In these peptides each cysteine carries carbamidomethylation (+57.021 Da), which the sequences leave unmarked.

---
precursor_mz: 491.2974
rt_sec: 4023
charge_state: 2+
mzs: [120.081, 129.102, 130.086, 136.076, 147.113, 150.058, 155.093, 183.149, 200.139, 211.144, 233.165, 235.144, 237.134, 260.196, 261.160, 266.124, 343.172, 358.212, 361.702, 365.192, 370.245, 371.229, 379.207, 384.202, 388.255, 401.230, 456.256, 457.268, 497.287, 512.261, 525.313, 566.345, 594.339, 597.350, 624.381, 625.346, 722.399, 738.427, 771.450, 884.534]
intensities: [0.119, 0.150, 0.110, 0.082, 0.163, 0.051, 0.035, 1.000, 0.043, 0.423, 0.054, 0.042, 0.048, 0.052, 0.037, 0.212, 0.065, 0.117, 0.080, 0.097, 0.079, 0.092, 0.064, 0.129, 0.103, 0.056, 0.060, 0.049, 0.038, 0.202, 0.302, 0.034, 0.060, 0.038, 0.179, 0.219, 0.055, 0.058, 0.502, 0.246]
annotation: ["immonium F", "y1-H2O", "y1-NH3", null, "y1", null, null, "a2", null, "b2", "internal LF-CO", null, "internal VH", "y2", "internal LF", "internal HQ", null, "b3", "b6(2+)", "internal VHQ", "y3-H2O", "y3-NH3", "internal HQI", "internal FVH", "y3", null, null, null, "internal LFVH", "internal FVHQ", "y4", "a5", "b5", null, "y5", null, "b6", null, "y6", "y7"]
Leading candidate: PLFVHQIK
Conf.: 99%
Modifications: none
Chemical formula: C48H76N12O10
Precursor error: -0.5 ppm
Share of listed intensity explained: 86%
Bond coverage: 7 of 7
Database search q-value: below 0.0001
Source protein: UDP-glucose 4-epimerase (Ferpe_0104, H9U9S3)
Location: 178-185
Observed mass: 980.580 Da
Termini: one end was not made by the enzyme

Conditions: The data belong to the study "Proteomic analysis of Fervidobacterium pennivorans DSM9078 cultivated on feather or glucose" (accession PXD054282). The sample was sourced from Fervidobacterium pennivorans DSM 9078. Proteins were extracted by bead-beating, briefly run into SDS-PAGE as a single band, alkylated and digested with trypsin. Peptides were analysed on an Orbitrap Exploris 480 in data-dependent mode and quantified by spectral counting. Sample conditions: strain: DSM 9078; genome: CP003260. The sample was digested using trypsin. The instrument in this experiment was Orbitrap Exploris 480.